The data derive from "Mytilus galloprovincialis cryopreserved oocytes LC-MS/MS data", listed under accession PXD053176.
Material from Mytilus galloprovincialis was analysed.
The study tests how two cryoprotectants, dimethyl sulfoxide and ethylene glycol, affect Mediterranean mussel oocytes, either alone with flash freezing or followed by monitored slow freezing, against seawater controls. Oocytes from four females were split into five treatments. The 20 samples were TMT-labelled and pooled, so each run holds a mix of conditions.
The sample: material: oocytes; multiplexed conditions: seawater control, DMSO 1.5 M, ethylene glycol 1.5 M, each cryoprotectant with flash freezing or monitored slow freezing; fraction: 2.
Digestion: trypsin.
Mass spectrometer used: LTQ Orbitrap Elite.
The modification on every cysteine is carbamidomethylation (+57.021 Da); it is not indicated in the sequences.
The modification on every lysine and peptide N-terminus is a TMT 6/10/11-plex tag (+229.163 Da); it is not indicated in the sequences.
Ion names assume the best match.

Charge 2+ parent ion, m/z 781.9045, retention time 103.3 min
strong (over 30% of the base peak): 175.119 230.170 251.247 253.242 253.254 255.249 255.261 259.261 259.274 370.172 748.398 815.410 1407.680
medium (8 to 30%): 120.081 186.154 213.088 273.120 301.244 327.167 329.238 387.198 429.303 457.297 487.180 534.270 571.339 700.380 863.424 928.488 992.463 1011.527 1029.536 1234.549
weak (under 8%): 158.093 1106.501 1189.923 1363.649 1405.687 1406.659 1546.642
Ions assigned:
175.119 y1 +R
387.198 y3 +PD
534.270 y4 +F
748.398 y6 +IT
863.424 y7 +D
992.463 y8 +E
1106.501 y9 +N
329.238 b1 +V
457.297 b2 +Q
571.339 b3 +N
700.380 b4 +E
815.410 b5 +D
928.488 b6 +I
1029.536 b7 +T
158.093 y1-NH3
273.120 y2-NH3
370.172 y3-NH3
1011.527 b7-H2O
301.244 a1
429.303 a2
213.088 internal-PD
487.180 internal-QNED
120.081 imm F
230.170 cleaved tag
Call: VQNEDITFPDR - 99%
Modified residues: only the fixed ones
Monoisotopic mass: 1561.7939 Da
Explained intensity: 54%
Cleavages seen: 9 of 10
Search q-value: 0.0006
Source protein: G-protein coupled receptors family 2 profile 2 domain-containing protein (MGAL_10B036646, A0A8B6GVY5)
Protein positions: 129-139
Taxon: Mytilus galloprovincialis
Precursor neutral mass: 1561.794 Da
Order not shown by the fragments: P9-D10